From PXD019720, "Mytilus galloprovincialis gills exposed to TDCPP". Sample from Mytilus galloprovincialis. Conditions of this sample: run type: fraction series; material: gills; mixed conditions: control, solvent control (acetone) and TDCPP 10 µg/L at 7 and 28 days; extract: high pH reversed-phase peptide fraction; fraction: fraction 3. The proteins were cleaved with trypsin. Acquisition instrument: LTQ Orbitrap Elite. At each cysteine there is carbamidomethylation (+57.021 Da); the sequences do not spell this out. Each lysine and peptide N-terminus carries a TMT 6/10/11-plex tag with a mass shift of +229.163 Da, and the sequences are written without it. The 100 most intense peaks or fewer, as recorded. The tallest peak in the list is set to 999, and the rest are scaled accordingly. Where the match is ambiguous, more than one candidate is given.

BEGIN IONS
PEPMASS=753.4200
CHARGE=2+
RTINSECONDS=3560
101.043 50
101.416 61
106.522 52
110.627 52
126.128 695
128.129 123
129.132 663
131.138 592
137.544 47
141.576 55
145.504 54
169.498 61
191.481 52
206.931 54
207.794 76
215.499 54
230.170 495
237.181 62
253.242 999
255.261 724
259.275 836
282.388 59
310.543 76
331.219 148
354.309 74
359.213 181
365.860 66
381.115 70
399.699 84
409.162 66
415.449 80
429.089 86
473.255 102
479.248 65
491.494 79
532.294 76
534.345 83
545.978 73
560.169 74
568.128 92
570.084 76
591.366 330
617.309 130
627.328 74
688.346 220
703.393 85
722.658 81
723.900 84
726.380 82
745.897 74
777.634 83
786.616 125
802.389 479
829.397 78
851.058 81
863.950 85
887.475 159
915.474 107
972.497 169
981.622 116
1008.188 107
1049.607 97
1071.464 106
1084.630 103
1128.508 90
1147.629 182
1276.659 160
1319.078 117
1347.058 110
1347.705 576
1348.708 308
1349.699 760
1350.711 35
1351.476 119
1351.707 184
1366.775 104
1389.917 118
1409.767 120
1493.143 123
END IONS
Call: ENSGANIGASK - secure
Modified residues: only the fixed ones
Precursor error: +0.2 ppm
Intensity explained: 36%
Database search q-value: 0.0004
Protein match: Sperm microtubule inner protein 1 C-terminal domain-containing protein (MGAL_10B024071, A0A8B6G6D6)
Protein positions: 35-45
Taxon: Mytilus galloprovincialis
Measured neutral mass: 1504.825 Da
Peak assignments:
126.13 reporter ion
128.13 reporter ion
129.13 reporter ion
131.14 reporter ion
230.17 cleaved tag
331.22 a1
359.21 b1
473.26 b2
532.29 a3
534.35 y3
591.37 y4
617.31 b4
688.35 b5
802.39 b6
887.48 a7
915.47 b7
972.50 b8
1147.63 y10